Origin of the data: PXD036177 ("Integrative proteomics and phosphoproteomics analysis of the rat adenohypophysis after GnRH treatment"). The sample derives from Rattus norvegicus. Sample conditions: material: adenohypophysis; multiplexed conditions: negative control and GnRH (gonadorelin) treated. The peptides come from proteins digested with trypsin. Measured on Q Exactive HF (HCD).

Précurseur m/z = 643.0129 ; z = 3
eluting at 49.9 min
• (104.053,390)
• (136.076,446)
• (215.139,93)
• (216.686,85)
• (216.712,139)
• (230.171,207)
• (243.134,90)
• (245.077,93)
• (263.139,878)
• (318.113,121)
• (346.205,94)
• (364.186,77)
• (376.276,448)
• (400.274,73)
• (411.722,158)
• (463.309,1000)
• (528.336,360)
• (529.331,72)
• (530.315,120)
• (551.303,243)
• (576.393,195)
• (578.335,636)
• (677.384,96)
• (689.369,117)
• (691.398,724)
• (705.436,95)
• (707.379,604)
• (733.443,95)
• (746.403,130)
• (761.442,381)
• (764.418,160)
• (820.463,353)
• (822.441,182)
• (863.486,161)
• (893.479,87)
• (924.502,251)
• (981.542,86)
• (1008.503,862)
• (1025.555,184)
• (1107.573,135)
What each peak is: 376.276 -> y1 +K(tmt) | 463.309 -> y2 +S | 578.335 -> y3 +D | 707.379 -> y4 +E | 820.463 -> y5 +L | 400.274 -> b2 +(tmt)-VA | 528.336 -> b3 +Q | 691.398 -> b4 +Y | 822.441 -> b5 +M | 893.479 -> b6 +A | 1008.503 -> b7 +D | 1107.573 -> b8 +V | 689.369 -> y4-18 | 215.139 -> int. LE-28 | 243.134 -> int. LE | 245.077 -> int. ED | 318.113 -> int. MAD | 104.053 -> M immonium | 136.076 -> Y immonium | 230.171 -> tag ion
Proposed peptides:
1. (tmt)-VAQYMADVLEDSK(tmt): secure
Mods: a TMT 6/10/11-plex tag on the N-terminus and a TMT 6/10/11-plex tag on K13
Formula: C79[13C]8H141N17[15N]2O27S
Monoisotopic mass: 1926.0174 Da
Error: -0.3 ppm
Intensity explained: 65%
Organism: Rattus norvegicus
Precursor neutral mass: 1926.017 Da
Order taken from the database: V1-A2
Another precursor seems to contribute: (tmt)-NSVFSVLDEEISK(tmt)/3 at m/z 642.36, with 530.315 -> b3 | 576.393 -> y3 | 677.384 -> b4 | 705.436 -> y4 | 764.418 -> b5 | 863.486 -> b6